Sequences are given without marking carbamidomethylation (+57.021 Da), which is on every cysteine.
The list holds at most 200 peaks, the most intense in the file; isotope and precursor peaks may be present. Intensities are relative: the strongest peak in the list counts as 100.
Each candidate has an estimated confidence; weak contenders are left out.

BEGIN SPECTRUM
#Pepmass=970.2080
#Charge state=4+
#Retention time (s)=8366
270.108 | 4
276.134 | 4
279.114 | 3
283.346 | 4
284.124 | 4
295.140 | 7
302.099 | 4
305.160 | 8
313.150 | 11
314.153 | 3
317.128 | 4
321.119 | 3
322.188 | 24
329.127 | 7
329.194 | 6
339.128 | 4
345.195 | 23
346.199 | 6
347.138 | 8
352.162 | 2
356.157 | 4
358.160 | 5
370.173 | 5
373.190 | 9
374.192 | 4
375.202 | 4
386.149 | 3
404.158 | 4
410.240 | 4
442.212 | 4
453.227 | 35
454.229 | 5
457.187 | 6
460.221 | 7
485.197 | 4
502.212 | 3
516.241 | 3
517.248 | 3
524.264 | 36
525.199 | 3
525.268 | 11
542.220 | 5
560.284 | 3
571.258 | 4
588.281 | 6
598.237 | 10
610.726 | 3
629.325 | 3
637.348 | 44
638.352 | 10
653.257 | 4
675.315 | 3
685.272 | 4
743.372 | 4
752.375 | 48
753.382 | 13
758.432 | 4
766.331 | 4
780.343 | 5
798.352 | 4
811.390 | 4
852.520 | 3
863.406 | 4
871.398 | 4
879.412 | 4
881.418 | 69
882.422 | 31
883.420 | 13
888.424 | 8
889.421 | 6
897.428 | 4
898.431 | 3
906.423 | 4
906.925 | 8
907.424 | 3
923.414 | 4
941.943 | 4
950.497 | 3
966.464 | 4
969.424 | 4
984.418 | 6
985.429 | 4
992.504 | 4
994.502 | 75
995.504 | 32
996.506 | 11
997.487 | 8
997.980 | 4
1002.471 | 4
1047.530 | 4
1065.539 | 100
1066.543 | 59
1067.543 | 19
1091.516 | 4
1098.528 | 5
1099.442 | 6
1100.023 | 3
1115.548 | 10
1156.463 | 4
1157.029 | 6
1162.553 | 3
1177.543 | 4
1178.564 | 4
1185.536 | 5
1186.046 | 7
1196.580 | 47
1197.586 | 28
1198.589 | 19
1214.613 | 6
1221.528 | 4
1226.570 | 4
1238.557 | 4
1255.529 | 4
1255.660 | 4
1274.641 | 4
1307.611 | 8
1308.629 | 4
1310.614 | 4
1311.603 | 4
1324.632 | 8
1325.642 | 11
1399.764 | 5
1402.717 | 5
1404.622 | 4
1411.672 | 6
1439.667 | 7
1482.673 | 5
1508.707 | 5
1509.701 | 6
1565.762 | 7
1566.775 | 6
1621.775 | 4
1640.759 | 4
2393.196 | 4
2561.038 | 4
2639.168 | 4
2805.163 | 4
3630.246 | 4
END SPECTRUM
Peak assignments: 1065.54 = y9; 994.50 = y8; 881.42 = y7; 1066.54 = y9+i; 752.38 = y6; 1196.58 = y10; 637.35 = y5; 524.26 = y4; 453.23 = y3; 995.50 = y8+i; 882.42 = y7+i; 1197.59 = y10+i; 322.19 = y2; 345.20 = a4; 1067.54 = y9+2i; 1198.59 = y10+2i; 753.38 = y6+i; 883.42 = y7+2i; 996.51 = y8+2i; 525.27 = y4+i; 1325.64 = y11+i; 313.15 = internal PSQ; 1115.55 = b11; 638.35 = y5+i; 373.19 = b4; 888.42 = b9; 347.14 = internal SQM; 1324.63 = y11; 997.49 = b20-H2O(2+); 305.16 = y2-NH3; 1307.61 = y11-NH3; 906.93 = b18(2+)+i; 460.22 = b5; 1186.05 = b24(2+)+i; 295.14 = internal PSQ-H2O; 329.13 = internal SQM-H2O; 1157.03 = b23(2+); 346.20 = a4+i; 889.42 = b9+i; 588.28 = b6; 1509.70 = y13+i; 1214.61 = b12; 1411.67 = y12; 454.23 = y3+i; 1508.71 = y13; 1098.53 = b11-NH3; 358.16 = internal LED; 1185.54 = b24(2+); 370.17 = internal GPSQ; 906.42 = b18(2+); 871.40 = b9-NH3; 997.98 = b20-H2O(2+)+i; 1047.53 = y9-H2O; 404.16 = internal CGVS; 863.41 = y7-H2O; 302.10 = internal GED; 1002.47 = b10; 1178.56 = y10-H2O; 571.26 = b6-NH3; 270.11 = internal DGP; 374.19 = b4+i; 897.43 = b18-H2O(2+); 442.21 = b5-H2O; 317.13 = internal CGV; 907.42 = b18(2+)+2i; 560.28 = a6; 675.32 = b7; 279.11 = internal MF; 314.15 = internal PSQ+i
Interpretation: MGAISQSNVNLVGSHCGVSIGEDGPSQMALEDLAMFR (confident, 99%)
Mods: only the fixed ones | Formula: C161H261N47O56S4 | Error: +3.2 ppm | Matched intensity: 78% | Cleavages seen: 22 of 36 | Taxon: Dicentrarchus labrax | Precursor neutral mass: 3876.803 Da | Stretches of unproven order: M1-I4, N8-V9, G13-V18, S19-D23, F36-R37

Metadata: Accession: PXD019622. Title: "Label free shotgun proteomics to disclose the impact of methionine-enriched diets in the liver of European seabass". The sample was obtained from Dicentrarchus labrax. Experimental condition: material: liver; time: 85 days of feeding. Proteins were proteolysed with trypsin. Run on Q Exactive.